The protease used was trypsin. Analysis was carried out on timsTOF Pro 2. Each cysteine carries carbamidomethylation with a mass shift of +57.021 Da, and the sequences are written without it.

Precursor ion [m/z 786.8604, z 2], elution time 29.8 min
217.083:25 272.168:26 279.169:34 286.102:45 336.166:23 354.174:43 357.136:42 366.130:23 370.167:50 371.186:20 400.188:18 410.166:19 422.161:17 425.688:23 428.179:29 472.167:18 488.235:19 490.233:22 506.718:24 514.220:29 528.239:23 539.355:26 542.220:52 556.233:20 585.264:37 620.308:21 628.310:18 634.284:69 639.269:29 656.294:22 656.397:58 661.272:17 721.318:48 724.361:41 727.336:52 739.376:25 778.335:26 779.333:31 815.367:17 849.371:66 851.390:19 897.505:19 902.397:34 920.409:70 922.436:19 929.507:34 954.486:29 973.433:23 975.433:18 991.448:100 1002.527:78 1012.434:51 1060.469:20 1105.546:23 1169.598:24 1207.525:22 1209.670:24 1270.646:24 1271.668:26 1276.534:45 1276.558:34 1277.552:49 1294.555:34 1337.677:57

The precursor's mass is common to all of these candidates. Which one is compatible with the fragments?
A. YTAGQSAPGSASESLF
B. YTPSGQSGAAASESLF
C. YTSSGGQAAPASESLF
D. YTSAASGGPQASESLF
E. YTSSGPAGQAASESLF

B; YTPSGQSGAAASESLF.

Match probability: 0.99
Ions assigned: y2 +LF (279.169) | y7 (724.361) | b6 (634.284) | b7 +S (721.318) | b8 +G (778.335) | b9 +A (849.371) | b10 +A (920.409) | b11 +A (991.448) | b13 +SE (1207.525) | b14 +S (1294.555) | b10-H2O (902.397) | b11-H2O (973.433) | b12-H2O (1060.469) | b14-H2O (1276.534)